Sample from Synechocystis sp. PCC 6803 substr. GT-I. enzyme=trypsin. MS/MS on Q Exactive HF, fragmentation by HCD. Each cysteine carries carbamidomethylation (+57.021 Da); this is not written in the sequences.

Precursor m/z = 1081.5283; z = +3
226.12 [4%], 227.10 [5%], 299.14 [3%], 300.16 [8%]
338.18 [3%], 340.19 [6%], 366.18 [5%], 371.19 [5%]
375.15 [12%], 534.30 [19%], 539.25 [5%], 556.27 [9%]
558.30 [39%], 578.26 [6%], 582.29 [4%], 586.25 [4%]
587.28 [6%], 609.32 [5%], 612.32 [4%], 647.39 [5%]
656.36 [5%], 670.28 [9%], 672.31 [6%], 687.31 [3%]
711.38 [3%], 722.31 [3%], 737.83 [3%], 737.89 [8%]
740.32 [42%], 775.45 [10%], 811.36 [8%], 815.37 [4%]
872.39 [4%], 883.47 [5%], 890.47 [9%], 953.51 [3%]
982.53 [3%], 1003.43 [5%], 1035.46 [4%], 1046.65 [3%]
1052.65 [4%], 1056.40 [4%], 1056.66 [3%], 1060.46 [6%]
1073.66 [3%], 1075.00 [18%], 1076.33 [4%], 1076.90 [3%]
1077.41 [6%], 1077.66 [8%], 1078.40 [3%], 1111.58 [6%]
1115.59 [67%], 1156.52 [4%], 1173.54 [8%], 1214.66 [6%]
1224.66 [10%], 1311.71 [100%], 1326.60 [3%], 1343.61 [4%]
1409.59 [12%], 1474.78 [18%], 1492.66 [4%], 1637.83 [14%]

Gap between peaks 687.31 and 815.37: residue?
Gap 128.06: glutamine (Q), residue mass 128.06.

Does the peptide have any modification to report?
Negative.

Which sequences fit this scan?
DALANAMQGMGISTMIYYPVPQDQLPVYR
ID confidence: secure, 99%

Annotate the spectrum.
y2 = 338.18 | y4 = 534.30 | y5 = 647.39 | y6 = 775.45 | y7 = 890.47 | y9 = 1115.59 | y9(2+) = 558.30 | y10 = 1214.66 | y11 = 1311.71 | y11(2+) = 656.36 | y12(2+) = 737.89 | y13 = 1637.83 | b3 = 300.16 | b4 = 371.19 | b6 = 556.27 | b7 = 687.31 | b8 = 815.37 | b9 = 872.39 | b10 = 1003.43 | b11 = 1060.46 | b12 = 1173.54 | b15 = 1492.66 | y19-H2O(2+) = 1111.58 | b6-NH3 = 539.25 | b7-NH3 = 670.28 | b12-NH3 = 1156.52 | b14-H2O = 1343.61 | internal PQ = 226.12 | internal PQDQL = 582.29

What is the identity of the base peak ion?
m/z 1311.71 is y11: the last 11 residues (PVPQDQLPVYR), charge 1+.